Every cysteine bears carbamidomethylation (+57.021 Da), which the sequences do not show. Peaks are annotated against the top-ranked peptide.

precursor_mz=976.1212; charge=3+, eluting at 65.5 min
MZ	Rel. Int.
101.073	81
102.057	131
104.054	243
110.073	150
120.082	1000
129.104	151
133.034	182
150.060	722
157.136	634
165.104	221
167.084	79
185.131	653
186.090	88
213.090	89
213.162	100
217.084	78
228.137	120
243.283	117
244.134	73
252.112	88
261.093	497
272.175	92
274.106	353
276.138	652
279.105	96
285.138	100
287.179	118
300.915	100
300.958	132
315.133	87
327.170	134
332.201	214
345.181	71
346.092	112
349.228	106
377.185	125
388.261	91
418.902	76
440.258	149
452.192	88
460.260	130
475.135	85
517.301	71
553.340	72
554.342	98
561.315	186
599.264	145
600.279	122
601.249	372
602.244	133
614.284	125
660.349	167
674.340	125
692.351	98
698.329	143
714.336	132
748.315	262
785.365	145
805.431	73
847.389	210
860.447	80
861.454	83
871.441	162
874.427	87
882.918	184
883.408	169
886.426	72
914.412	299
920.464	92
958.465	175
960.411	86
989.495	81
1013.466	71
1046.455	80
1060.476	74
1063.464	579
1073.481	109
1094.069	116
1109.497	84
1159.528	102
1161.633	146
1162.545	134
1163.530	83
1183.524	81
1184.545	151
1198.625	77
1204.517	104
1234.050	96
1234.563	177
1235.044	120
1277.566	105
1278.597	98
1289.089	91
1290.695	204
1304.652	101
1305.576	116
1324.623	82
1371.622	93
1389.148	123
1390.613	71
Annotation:
m/z 150.060: y1 +M
m/z 279.105: y2 +E
m/z 601.249: y5 +HNA
m/z 748.315: y6 +F
m/z 847.389: y7 +V
m/z 1063.464: y9 +SE
m/z 1162.545: y10 +V
m/z 1277.566: y11 +D
m/z 1183.524: y20²⁺
m/z 1234.050: y21²⁺ +T
m/z 1371.622: y23²⁺ +FQ
m/z 185.131: b2 +AL
m/z 332.201: b3 +F
m/z 460.260: b4 +Q
m/z 561.315: b5 +T
m/z 692.351: b6 +M
m/z 805.431: b7 +L
m/z 920.464: b8 +D
m/z 1161.633: b10 +KL
m/z 1290.695: b11 +E
m/z 882.918: b15²⁺
m/z 1289.089: b22²⁺
m/z 1324.623: b23²⁺ +A
m/z 1389.148: b24²⁺ +E
m/z 261.093: y2-H2O
m/z 1046.455: y9-NH3
m/z 1109.497: y19-NH3²⁺
m/z 674.340: b6-H2O
m/z 157.136: a2
m/z 186.090: int. NA
m/z 217.084: int. SE
m/z 244.134: int. DK
m/z 252.112: int. HN
m/z 276.138: int. FQ
m/z 285.138: int. FH
m/z 315.133: int. NAE
m/z 346.092: int. DDD
m/z 377.185: int. FQT
m/z 452.192: int. HNAE
m/z 475.135: int. EDDD
m/z 101.073: Imm-Q
m/z 102.057: Imm-E
m/z 104.054: Imm-M
m/z 110.073: Imm-H
m/z 120.082: Imm-F
Suggested sequence: ALFQTMLDKLEEDDDVSEVFHNAEM (prob. 0.99)
Mass error: +12.6 ppm
Share of listed intensity explained: 59%
Bonds covered: 18 of 24
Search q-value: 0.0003
From protein: Probable transcriptional regulatory protein RAK27_06730 (RAK27_06730, A0AAW9K1Z0)
Protein's organism: Carnobacterium maltaromaticum
Neutral mass: 2925.342 Da

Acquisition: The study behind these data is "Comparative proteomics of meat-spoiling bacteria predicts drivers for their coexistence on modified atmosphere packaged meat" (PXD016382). Recorded for this sample: material: bacterial cells; medium: meat simulation medium; time: exponential growth phase. Proteins were digested with trypsin. Spectra from Q Exactive HF-X, fragmentation method HCD.